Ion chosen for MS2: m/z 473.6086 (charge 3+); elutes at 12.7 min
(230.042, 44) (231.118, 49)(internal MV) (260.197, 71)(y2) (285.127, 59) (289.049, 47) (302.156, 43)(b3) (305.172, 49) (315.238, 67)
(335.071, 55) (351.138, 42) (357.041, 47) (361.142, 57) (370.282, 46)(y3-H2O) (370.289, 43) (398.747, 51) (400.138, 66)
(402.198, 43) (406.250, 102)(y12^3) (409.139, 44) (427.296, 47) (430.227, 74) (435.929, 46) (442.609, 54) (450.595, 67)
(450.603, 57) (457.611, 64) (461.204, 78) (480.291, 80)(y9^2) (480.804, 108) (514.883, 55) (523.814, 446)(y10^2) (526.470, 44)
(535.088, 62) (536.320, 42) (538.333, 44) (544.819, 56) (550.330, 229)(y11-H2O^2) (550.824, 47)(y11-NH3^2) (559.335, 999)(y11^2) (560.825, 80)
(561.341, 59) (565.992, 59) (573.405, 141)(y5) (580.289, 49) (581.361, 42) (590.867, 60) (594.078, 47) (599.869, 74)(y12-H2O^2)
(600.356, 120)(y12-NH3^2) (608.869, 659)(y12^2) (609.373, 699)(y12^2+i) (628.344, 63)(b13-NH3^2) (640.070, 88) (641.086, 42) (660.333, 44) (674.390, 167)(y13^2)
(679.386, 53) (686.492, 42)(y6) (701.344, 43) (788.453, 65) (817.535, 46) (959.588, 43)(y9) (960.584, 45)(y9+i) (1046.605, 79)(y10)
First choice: AMVASGSELGKKLK
Confidence: 99%
Formula: C61H111N17O19S | Theoretical neutral mass: 1417.7963 Da | Precursor mass error: +5.4 ppm | Intensity explained: 64% | From protein: Adenylate kinase 2, mitochondrial (Ak2, Q9WTP6) | Precursor neutral mass: 1417.804 Da | Order not shown by the fragments: G6-E8, G10-K12, L13-K14

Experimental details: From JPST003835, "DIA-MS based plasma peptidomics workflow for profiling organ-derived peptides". The specimen is from Mus musculus. Recorded for this sample: material: liver; extract: endogenous peptide extract. Undigested sample; no protease applied. Recorded on timsTOF HT.